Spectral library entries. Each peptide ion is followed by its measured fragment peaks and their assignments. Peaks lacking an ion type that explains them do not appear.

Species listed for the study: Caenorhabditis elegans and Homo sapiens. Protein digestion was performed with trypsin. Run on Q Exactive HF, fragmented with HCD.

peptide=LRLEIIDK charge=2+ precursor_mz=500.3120
(84.044,5.8) immonium E-H2O,
(84.081,30.9) immonium K-NH3,
(86.096,100.0) immonium L/I,
(88.039,4.7) immonium D,
(101.107,3.0) immonium K,
(102.055,3.9) immonium E,
(129.102,32.2) y1-H2O,
(130.086,29.5) y1-NH3,
(147.112,38.2) y1,
(201.123,5.2) internal-ID-CO,
(229.118,4.7) internal-ID,
(243.133,2.1) internal-LE,
(244.129,6.3) y2-H2O,
(245.112,4.3) y2-NH3,
(253.165,6.7) b2-NH3,
(262.139,31.2) y2,
(270.192,3.2) b2,
(366.248,1.6) b3-NH3,
(375.223,3.9) y3,
(484.326,1.7) a4,
(495.291,2.0) b4-NH3,
(512.317,20.6) b4,
(597.407,5.2) a5,
(625.401,28.9) b5,
(710.488,9.1) a6,
(738.488,13.7) b6,
(853.511,13.7) b7
Match probability: 0.99

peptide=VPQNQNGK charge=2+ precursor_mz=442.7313
(70.065,100.0) immonium P,
(72.081,42.8) immonium V,
(84.044,6.2) immonium Q-NH3,
(84.081,14.8) immonium K-NH3,
(87.055,1.9) immonium N,
(101.071,3.8) immonium Q,
(129.102,16.3) y1-H2O,
(130.086,5.0) y1-NH3,
(147.113,6.8) y1,
(169.134,10.9) a2,
(197.128,4.5) b2,
(198.123,5.1) internal-PQ-CO,
(204.134,7.6) y2,
(226.118,13.4) internal-PQ,
(243.108,1.7) internal-QN,
(318.177,4.2) y3,
(340.162,2.9) internal-PQN,
(384.687,3.8) y7-NH3^2,
(393.198,11.1) y7^2,
(429.207,2.1) y4-NH3,
(468.221,2.5) internal-PQNQ,
(543.252,1.6) y5-NH3,
(560.278,14.1) y5,
(671.311,5.9) y6-NH3,
(688.338,5.8) y6,
(785.389,3.6) y7
Match probability: 0.99